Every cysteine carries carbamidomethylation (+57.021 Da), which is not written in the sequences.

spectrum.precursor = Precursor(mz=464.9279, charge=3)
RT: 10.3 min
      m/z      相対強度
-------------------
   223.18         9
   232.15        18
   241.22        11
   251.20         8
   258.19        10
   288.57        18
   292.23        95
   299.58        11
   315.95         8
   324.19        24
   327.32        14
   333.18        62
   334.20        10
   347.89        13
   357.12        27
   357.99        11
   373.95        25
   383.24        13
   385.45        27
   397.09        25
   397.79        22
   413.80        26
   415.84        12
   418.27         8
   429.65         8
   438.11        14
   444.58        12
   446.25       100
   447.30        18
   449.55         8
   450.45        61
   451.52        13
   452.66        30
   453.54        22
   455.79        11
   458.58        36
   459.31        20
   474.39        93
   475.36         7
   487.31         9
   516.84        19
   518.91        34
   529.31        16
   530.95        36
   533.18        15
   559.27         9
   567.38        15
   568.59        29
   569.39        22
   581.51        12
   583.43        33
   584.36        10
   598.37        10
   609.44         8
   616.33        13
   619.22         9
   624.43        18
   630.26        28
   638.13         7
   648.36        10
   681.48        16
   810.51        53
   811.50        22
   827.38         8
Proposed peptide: TRVPLGGEHLTGR (very high, 99%)
Modifications: none
Theoretical neutral mass: 1391.7633 Da
Matched intensity: 53%
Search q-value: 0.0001
Protein's organism: Trypanosoma brucei
Residues the ladder does not order: T1-R2, P4-L5, G12-R13
Annotation:
446.25  y4
292.23  y5++
474.39  b9++
333.18  y3
810.51  b8
530.95  b10++
518.91  y10++
583.43  y5
568.59  y11++
357.12  b3 or y6++
385.45  y7++
413.80  y8++
811.50  b8 13C
447.30  y4 13C
624.43  b6
232.15  y2
681.48  b7
567.38  b5
581.51  b11++
258.19  b2
584.36  y5 13C

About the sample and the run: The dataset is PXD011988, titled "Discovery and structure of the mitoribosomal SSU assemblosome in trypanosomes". The biological source of the sample is Trypanosoma brucei brucei TREU927. Experimental condition: strain: TREU927; material: affinity-purified mitoribosomal small subunit assembly intermediate. Proteins were proteolysed with trypsin. Tandem mass spectra were obtained on LTQ Orbitrap Elite. The fragment scans are low resolution (about ±0.5 m/z).